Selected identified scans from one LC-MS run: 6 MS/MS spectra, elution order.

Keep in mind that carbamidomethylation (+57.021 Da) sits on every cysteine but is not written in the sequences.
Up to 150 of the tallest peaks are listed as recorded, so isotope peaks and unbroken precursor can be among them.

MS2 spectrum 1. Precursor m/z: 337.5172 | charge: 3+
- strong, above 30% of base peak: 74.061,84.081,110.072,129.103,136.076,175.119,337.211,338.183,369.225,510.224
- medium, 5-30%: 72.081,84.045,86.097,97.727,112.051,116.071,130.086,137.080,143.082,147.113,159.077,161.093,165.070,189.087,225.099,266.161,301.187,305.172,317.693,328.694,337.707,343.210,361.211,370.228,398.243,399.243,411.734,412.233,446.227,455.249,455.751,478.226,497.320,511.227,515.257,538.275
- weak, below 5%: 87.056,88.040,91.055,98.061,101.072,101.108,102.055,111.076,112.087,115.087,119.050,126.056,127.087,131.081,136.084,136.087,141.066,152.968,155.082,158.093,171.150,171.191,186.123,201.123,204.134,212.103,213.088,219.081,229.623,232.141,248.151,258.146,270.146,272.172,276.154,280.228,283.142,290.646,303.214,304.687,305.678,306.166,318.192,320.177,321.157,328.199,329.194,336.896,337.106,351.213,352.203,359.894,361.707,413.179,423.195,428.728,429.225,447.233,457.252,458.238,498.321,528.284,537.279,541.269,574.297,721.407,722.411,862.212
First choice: TSTSHKPPR
Assignment confidence: 99%
Calculated monoisotopic mass: 1009.5305 Da
Matched intensity: 35%
Bond coverage: 8 of 8
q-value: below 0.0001
Residues the ladder does not order: none
Annotated peaks: 74.061 -> a1 | 84.081 -> immonium K-NH3 | 101.108 -> immonium K | 110.072 -> immonium H | 111.076 -> immonium H iso1 | 112.087 -> immonium R-NH3 | 158.093 -> y1-NH3 | 161.093 -> a2 | 175.119 -> y1 | 189.087 -> b2 | 272.172 -> y2 | 317.693 -> y5++ | 318.192 -> y5++ iso1 | 351.213 -> y3-H2O | 361.211 -> y6++ | 369.225 -> y3 | 370.228 -> y3 iso1 | 411.734 -> y7++ | 412.233 -> y7++ iso1 | 413.179 -> internal STSH | 455.249 -> y8++ | 455.751 -> y8++ iso1 | 497.320 -> y4 | 498.321 -> y4 iso1 | 721.407 -> y6 | 722.411 -> y6 iso1

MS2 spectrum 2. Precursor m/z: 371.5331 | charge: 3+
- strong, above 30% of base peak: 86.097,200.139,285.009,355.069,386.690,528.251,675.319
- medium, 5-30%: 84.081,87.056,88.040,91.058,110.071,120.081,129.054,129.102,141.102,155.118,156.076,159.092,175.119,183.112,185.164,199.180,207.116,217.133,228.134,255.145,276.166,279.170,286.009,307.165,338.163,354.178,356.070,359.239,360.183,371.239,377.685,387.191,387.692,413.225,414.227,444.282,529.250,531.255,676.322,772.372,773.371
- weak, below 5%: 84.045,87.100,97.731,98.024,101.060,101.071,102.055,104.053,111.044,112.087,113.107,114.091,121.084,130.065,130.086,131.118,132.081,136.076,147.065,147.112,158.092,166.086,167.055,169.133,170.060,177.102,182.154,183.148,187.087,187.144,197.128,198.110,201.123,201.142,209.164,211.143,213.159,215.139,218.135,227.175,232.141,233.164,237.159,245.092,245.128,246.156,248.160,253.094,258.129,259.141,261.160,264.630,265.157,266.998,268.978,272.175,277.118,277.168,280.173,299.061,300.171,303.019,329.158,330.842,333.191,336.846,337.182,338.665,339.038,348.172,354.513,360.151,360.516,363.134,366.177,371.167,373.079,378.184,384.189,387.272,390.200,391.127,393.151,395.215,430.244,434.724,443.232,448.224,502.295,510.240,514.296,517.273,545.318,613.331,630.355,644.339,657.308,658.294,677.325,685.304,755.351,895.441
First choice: NILPFDHTR
Assignment confidence: 99%
Calculated monoisotopic mass: 1111.5774 Da
Matched intensity: 53%
Bond coverage: 7 of 8
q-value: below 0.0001
Residues the ladder does not order: N1-I2
Annotated peaks: 86.097 -> immonium L/I | 87.056 -> a1 | 87.100 -> immonium L/I iso1 | 88.040 -> immonium D | 110.071 -> immonium H | 112.087 -> immonium R-NH3 | 120.081 -> immonium F | 121.084 -> immonium F iso1 | 158.092 -> y1-NH3 | 175.119 -> y1 | 183.148 -> internal LP-CO | 198.110 -> y3-H2O++ | 199.180 -> internal IL-CO | 200.139 -> a2 | 201.142 -> a2 iso1 | 207.116 -> y3++ | 211.143 -> internal LP | 217.133 -> internal PF-CO | 218.135 -> internal PF-CO iso1 | 227.175 -> internal IL | 228.134 -> b2 | 245.128 -> internal PF | 253.094 -> internal DH | 258.129 -> y6+++ | 259.141 -> y2-NH3 | 264.630 -> y4++ | 276.166 -> y2 | 277.168 -> y2 iso1 | 329.158 -> y5-H2O++ | 338.163 -> y5++ | 338.665 -> y5++ iso1 | 377.685 -> y6-H2O++ | 378.184 -> y6-H2O++ iso1 | 386.690 -> y6++ | 387.191 -> y6++ iso1 | 387.692 -> y6++ iso2 | 395.215 -> y3-H2O | 413.225 -> y3 | 414.227 -> y3 iso1 | 443.232 -> y7++ | 510.240 -> y4-H2O | 528.251 -> y4 | 529.250 -> y4 iso1 | 657.308 -> y5-H2O | 658.294 -> y5-NH3 | 675.319 -> y5 | 676.322 -> y5 iso1 | 677.325 -> y5 iso2 | 755.351 -> y6-NH3 | 772.372 -> y6 | 773.371 -> y6 iso1

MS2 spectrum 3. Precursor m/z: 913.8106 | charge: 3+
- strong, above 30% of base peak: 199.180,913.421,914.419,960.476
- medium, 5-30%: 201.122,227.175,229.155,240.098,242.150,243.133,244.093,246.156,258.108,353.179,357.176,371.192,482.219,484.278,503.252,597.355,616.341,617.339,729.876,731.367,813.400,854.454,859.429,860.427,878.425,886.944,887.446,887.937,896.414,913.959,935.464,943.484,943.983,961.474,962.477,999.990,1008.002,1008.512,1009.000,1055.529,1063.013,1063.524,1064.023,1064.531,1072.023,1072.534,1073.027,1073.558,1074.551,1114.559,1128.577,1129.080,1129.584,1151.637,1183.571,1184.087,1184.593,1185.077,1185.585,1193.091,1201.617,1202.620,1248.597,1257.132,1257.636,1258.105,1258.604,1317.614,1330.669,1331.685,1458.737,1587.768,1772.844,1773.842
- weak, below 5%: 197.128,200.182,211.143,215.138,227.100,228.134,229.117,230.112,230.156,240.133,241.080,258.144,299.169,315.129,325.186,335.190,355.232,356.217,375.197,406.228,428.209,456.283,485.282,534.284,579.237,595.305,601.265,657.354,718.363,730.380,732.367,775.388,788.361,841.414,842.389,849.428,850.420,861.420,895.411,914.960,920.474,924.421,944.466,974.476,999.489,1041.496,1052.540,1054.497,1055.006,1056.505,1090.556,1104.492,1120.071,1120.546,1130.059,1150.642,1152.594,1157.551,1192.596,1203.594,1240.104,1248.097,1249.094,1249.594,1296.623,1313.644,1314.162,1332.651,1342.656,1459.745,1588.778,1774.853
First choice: LLEQLQEIGQEKEQLTQDLQEAR
Assignment confidence: 99%
Calculated monoisotopic mass: 2738.4087 Da
Matched intensity: 67%
Bond coverage: 20 of 22
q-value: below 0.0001
Residues the ladder does not order: G9-Q10, A22-R23
Annotated peaks: 197.128 -> internal LT-H2O | 199.180 -> a2 | 200.182 -> a2 iso1 | 201.122 -> internal DL-CO | 215.138 -> internal LT | 227.175 -> b2 | 229.117 -> internal DL | 230.112 -> internal TQ | 240.098 -> internal EQ-H2O | 240.133 -> internal EK-H2O | 242.150 -> internal QL | 243.133 -> internal LE | 244.093 -> internal QD | 246.156 -> y2 | 258.108 -> internal EQ | 258.144 -> internal EK | 299.169 -> internal IGQ | 315.129 -> internal GQE | 353.179 -> internal LEQ-H2O | 356.217 -> b3 | 357.176 -> y6-H2O++ | 371.192 -> internal LEQ | 375.197 -> y3 | 456.283 -> a4 | 484.278 -> b4 | 485.282 -> b4 iso1 | 503.252 -> y4 | 597.355 -> b5 | 616.341 -> y5 | 617.339 -> y5 iso1 | 729.876 -> y12++ | 730.380 -> y12++ iso1 | 731.367 -> y6 | 732.367 -> y6 iso1 | 841.414 -> y7-H2O | 842.389 -> y7-NH3 | 849.428 -> y14-H2O++ | 854.454 -> b7 | 859.429 -> y7 | 860.427 -> y7 iso1 | 878.425 -> y15-NH3++ | 886.944 -> y15++ | 887.446 -> y15++ iso1 | 943.484 -> y16++ | 943.983 -> y16++ iso1 | 960.476 -> y8 | 961.474 -> y8 iso1 | 962.477 -> y8 iso2 | 999.489 -> y17-NH3++ | 999.990 -> y17-NH3++ iso1 | 1008.002 -> y17++ | 1008.512 -> y17++ iso1 | 1055.529 -> y9-H2O | 1063.013 -> y18-H2O++ | 1063.524 -> y18-NH3++ | 1064.023 -> y18-NH3++ iso1 | 1064.531 -> y18-NH3++ iso2 | 1072.023 -> y18++ | 1072.534 -> y18++ iso1 | 1073.027 -> y18++ iso2 | 1073.558 -> y9 | 1120.071 -> y19-NH3++ | 1128.577 -> y19++ | 1129.080 -> y19++ iso1 | 1129.584 -> y19++ iso2 | 1184.593 -> y10-NH3 | 1192.596 -> y20++ | 1193.091 -> y20++ iso1 | 1201.617 -> y10 | 1202.620 -> y10 iso1 | 1248.097 -> y21-H2O++ | 1248.597 -> y21-NH3++ | 1249.094 -> y21-NH3++ iso1 | 1249.594 -> y21-NH3++ iso2 | 1257.132 -> y21++ | 1257.636 -> y21++ iso1 | 1313.644 -> y22++ | 1330.669 -> y11 | 1458.737 -> y12 | 1459.745 -> y12 iso1 | 1587.768 -> y13 | 1588.778 -> y13 iso1 | 1772.844 -> y15 | 1773.842 -> y15 iso1 | 1774.853 -> y15 iso2

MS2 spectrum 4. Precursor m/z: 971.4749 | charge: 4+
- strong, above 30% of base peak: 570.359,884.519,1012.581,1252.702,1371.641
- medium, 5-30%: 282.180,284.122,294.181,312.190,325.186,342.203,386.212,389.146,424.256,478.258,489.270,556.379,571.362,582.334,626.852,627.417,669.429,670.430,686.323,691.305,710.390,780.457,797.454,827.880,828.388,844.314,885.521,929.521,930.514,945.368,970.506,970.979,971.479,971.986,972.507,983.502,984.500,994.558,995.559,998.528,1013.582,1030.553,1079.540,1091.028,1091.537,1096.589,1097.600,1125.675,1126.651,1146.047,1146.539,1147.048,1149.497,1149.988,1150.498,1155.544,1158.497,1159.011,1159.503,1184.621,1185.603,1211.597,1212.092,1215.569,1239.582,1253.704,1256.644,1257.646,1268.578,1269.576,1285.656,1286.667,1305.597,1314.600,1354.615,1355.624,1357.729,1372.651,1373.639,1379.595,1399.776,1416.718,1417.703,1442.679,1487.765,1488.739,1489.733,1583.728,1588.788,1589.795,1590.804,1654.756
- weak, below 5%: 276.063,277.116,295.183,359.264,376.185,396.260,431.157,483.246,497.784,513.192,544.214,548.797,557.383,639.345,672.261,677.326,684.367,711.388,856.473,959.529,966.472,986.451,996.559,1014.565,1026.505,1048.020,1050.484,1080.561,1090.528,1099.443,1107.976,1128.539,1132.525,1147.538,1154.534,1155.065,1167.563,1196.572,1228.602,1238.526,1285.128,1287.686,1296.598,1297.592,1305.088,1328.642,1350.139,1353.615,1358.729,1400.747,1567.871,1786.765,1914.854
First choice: QTRPVQSWLCDPDAMEQGDTPLTMLQSQVPNIVK
Assignment confidence: 99%
Calculated monoisotopic mass: 3881.8750 Da
Matched intensity: 52%
Bond coverage: 18 of 33
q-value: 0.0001
Residues the ladder does not order: Q1-R3, P4-V5, S7-W8, C10-D11, P12-D13, M15-E16, Q17-D19, P21-L22, T23-M24, S27-Q28, P30-N31, I32-K34
Annotated peaks: 276.063 -> internal CD | 284.122 -> internal PDA | 294.181 -> internal TPL-H2O | 295.183 -> internal TPL-H2O iso1 | 312.190 -> internal TPL | 325.186 -> internal PVQ | 359.264 -> y3 | 386.212 -> b3 | 389.146 -> internal LCD | 424.256 -> internal VPNI | 483.246 -> b8-H2O++ | 497.784 -> y9-H2O++ | 548.797 -> b9++ | 570.359 -> y5 | 571.362 -> y5 iso1 | 582.334 -> b5 | 669.429 -> y6 | 670.430 -> y6 iso1 | 672.261 -> internal PDAMEQ | 677.326 -> b11-H2O++ | 686.323 -> b11++ | 710.390 -> b6 | 711.388 -> b6 iso1 | 780.457 -> y7-NH3 | 827.880 -> b14++ | 828.388 -> b14++ iso1 | 884.519 -> y8 | 885.521 -> y8 iso1 | 966.472 -> b8-NH3 | 983.502 -> b8 | 984.500 -> b8 iso1 | 994.558 -> y9-H2O | 995.559 -> y9-NH3 | 996.559 -> y9-NH3 iso1 | 1012.581 -> y9 | 1013.582 -> y9 iso1 | 1096.589 -> b9 | 1097.600 -> b9 iso1 | 1107.976 -> b19++ | 1125.675 -> y10 | 1149.497 -> b20-H2O++ | 1158.497 -> b20++ | 1239.582 -> b10-NH3 | 1305.088 -> b23-H2O++ | 1305.597 -> b23-NH3++ | 1353.615 -> b11-H2O | 1354.615 -> b11-NH3 | 1355.624 -> b11-NH3 iso1 | 1357.729 -> y12 | 1358.729 -> y12 iso1 | 1371.641 -> b11 | 1372.651 -> b11 iso1 | 1379.595 -> b24++ | 1567.871 -> y14 | 1583.728 -> b13 | 1654.756 -> b14 | 1914.854 -> b16

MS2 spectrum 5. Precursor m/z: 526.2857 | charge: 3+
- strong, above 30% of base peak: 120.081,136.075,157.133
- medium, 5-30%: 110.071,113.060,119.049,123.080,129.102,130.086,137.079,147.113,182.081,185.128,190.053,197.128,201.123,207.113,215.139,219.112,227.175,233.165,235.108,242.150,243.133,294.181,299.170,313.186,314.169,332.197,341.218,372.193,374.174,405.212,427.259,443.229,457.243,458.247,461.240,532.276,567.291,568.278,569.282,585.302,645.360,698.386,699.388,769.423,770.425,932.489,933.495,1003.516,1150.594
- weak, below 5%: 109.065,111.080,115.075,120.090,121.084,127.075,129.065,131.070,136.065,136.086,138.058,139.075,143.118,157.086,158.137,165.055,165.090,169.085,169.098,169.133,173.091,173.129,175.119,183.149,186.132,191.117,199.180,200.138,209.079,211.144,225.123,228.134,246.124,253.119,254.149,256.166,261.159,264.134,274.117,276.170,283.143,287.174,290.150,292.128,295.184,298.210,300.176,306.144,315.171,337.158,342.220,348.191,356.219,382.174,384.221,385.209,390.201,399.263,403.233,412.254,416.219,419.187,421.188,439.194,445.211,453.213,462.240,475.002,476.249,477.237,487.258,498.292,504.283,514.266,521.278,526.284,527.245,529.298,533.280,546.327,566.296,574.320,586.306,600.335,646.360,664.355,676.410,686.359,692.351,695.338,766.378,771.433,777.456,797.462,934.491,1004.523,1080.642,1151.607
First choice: ALEIFAYALQYFK
Assignment confidence: 99%
Calculated monoisotopic mass: 1575.8337 Da
Matched intensity: 75%
Bond coverage: 11 of 12
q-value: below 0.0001
Residues the ladder does not order: A1-L2
Annotated peaks: 120.081 -> immonium F | 121.084 -> immonium F iso1 | 129.102 -> y1-H2O | 130.086 -> y1-NH3 | 136.075 -> immonium Y | 137.079 -> immonium Y iso1 | 147.113 -> y1 | 157.133 -> a2 | 158.137 -> a2 iso1 | 185.128 -> b2 | 186.132 -> b2 iso1 | 191.117 -> internal FA-CO | 207.113 -> internal AY-CO | 215.139 -> internal LE-CO | 219.112 -> internal FA | 225.123 -> internal LE-H2O | 233.165 -> internal IF-CO | 235.108 -> internal AY | 242.150 -> internal LQ | 243.133 -> internal LE | 261.159 -> internal IF | 264.134 -> internal QY-CO | 276.170 -> y2-H2O | 292.128 -> internal QY | 294.181 -> y2 | 295.184 -> y2 iso1 | 306.144 -> internal AYA | 313.186 -> internal ALQ | 314.169 -> b3 | 315.171 -> b3 iso1 | 332.197 -> internal IFA | 348.191 -> internal YAL | 356.219 -> internal LEI | 372.193 -> internal EIF-H2O | 382.174 -> internal FAY | 390.201 -> internal EIF | 399.263 -> a4 | 405.212 -> internal LQY | 427.259 -> b4 | 439.194 -> internal QYF | 453.213 -> internal FAYA | 457.243 -> y3 | 458.247 -> y3 iso1 | 461.240 -> internal EIFA | 462.240 -> internal EIFA iso1 | 476.249 -> internal YALQ | 526.284 -> p+++ | 546.327 -> a5 | 567.291 -> y9-NH3++ | 568.278 -> y4-NH3 | 569.282 -> y4-NH3 iso1 | 574.320 -> b5 | 585.302 -> y4 | 586.306 -> y4 iso1 | 645.360 -> b6 | 646.360 -> b6 iso1 | 698.386 -> y5 | 699.388 -> y5 iso1 | 769.423 -> y6 | 770.425 -> y6 iso1 | 771.433 -> y6 iso2 | 932.489 -> y7 | 933.495 -> y7 iso1 | 934.491 -> y7 iso2 | 1003.516 -> y8 | 1004.523 -> y8 iso1 | 1150.594 -> y9 | 1151.607 -> y9 iso1

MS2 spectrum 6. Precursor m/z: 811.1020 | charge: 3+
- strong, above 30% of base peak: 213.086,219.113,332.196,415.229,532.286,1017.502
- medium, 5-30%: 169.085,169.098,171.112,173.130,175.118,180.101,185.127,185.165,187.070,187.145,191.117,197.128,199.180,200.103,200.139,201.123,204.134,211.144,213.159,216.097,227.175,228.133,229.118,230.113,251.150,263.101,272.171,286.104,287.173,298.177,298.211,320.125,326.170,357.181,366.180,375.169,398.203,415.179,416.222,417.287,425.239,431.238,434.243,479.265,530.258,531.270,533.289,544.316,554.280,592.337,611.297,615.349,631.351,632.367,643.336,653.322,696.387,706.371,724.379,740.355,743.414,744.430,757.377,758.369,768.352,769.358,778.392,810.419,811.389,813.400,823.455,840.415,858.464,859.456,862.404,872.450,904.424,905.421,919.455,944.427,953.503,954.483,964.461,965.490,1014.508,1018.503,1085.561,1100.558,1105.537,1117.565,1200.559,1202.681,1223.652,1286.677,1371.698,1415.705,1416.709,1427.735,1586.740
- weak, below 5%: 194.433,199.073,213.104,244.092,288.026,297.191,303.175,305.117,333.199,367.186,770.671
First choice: FALIFPDLVEGLVLM(ox)NIDPNGK
Assignment confidence: 99%
Calculated monoisotopic mass: 2430.2869 Da
Matched intensity: 40%
Bond coverage: 11 of 21
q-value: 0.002
Residues the ladder does not order: F1-A2, I4-V9, G11-V13, P19-N20, G21-K22
Annotated peaks: 191.117 -> a2 | 204.134 -> y2 | 219.113 -> b2 | 298.211 -> internal ALI | 326.170 -> internal PDL | 332.196 -> b3 | 333.199 -> b3 iso1 | 375.169 -> internal LM(ox)N | 398.203 -> y4-NH3 | 415.229 -> y4 | 425.239 -> internal PDLV | 530.258 -> y5 | 554.280 -> internal PDLVE | 643.336 -> y6 | 740.355 -> y7-NH3 | 757.377 -> y7 | 840.415 -> y8-CH4SO | 904.424 -> y8 | 905.421 -> y8 iso1 | 953.503 -> y9-CH4SO | 1017.502 -> y9 | 1018.503 -> y9 iso1 | 1286.677 -> y12 | 1415.705 -> y13 | 1416.709 -> y13 iso1

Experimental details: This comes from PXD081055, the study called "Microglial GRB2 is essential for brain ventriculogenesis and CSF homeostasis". The sample was taken from Mus musculus. Conditions of this sample: material: whole brain; genotype: microglia-specific Grb2 knockout (Cx3cr1-Cre Grb2 fl/fl); health: hydrocephalus. Protease: trypsin. Acquired on Q Exactive Plus with HCD.